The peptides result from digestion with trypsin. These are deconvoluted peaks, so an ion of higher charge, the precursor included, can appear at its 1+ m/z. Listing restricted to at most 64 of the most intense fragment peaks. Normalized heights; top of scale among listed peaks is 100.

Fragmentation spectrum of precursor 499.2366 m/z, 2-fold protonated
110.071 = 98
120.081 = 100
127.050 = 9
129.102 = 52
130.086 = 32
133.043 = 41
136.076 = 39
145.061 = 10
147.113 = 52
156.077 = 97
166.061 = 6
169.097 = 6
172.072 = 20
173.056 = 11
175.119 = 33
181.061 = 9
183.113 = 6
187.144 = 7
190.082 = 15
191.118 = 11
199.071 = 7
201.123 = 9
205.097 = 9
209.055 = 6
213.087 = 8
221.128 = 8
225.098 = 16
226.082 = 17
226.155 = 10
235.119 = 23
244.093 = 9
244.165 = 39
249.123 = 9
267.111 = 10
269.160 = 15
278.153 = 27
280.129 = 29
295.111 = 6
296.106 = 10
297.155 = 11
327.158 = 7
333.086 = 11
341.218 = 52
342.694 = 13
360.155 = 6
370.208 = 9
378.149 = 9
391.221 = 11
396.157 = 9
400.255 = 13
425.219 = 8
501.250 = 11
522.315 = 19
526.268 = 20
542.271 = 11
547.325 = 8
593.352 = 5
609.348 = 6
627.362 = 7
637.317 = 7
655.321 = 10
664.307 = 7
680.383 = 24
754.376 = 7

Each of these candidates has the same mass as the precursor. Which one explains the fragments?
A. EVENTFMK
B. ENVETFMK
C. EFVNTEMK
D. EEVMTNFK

ENVETFMK (B). In terms of matched b and y ions, the counts are 4 for A, 7 for B, 2 for C and 1 for D.

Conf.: very high
Fragment ions: imm(F) 120.081, y1-H2O 129.102, y1-NH3 130.086, y1 147.113, b2-H2O 226.082, b2 244.093, y2 278.153, y3 425.219, y4 526.268, y5 655.321, y6 754.376